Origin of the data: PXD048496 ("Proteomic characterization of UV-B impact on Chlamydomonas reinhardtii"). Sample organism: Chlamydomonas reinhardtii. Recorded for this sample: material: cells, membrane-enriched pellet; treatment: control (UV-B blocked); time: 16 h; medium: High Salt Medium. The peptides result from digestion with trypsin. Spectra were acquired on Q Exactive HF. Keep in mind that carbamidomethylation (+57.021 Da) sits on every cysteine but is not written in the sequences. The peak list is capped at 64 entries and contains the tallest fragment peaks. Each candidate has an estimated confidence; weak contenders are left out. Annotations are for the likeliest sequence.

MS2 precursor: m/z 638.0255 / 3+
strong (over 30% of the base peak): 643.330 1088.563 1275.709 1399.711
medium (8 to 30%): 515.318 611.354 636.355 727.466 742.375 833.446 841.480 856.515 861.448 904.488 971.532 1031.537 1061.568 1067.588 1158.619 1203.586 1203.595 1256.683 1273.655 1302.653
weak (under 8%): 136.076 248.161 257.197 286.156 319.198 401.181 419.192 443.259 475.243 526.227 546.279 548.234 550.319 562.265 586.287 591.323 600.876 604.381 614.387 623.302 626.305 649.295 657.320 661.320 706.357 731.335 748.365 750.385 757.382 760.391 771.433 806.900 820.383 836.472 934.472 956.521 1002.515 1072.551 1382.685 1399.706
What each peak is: {"904.488": "b9", "611.354": "y6", "833.446": "b8", "841.480": "y17-H2O++", "591.323": "b6", "443.259": "y4"}
ID: (+27.99)-LAAGLHLEAPATKPAPAQK
Conf.: 0.30
Other contenders: none of these (confidence 0.70)
Measured neutral mass: 1911.055 Da